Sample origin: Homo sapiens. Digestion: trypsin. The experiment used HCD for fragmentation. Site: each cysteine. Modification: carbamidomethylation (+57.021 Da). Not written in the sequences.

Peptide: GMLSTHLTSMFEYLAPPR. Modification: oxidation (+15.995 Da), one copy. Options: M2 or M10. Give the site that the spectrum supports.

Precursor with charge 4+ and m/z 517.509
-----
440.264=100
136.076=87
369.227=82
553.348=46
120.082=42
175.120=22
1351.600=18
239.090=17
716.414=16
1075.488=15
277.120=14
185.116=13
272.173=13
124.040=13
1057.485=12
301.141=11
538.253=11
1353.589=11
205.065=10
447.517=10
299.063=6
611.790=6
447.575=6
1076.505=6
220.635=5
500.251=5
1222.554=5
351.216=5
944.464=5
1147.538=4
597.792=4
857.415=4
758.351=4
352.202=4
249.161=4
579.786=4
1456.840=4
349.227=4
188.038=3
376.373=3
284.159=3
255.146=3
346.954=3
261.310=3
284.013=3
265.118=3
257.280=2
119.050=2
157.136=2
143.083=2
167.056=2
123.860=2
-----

Result: site M2, GM(ox)LSTHLTSMFEYLAPPR. The ion evidence from b2 at 205.065, b8 at 857.415 and b9 at 944.464 matches a modified M2 and not a modification on M10.

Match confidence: 99%
Ion assignments: 440.264 = y4, 136.076 = Imm-Y, 369.227 = y3, 553.348 = y5, 120.082 = Imm-F, 175.120 = y1, 1351.600 = b12, 716.414 = y6, 1075.488 = b10, 277.120 = int(FE), 185.116 = y3²⁺, 272.173 = y2, 1057.485 = b10-H2O, 538.253 = b10²⁺, 205.065 = b2, 611.790 = b11²⁺, 220.635 = y4²⁺, 1222.554 = b11, 351.216 = y3-H2O, 944.464 = b9, 857.415 = b8, 352.202 = y3-NH3, 255.146 = y2-NH3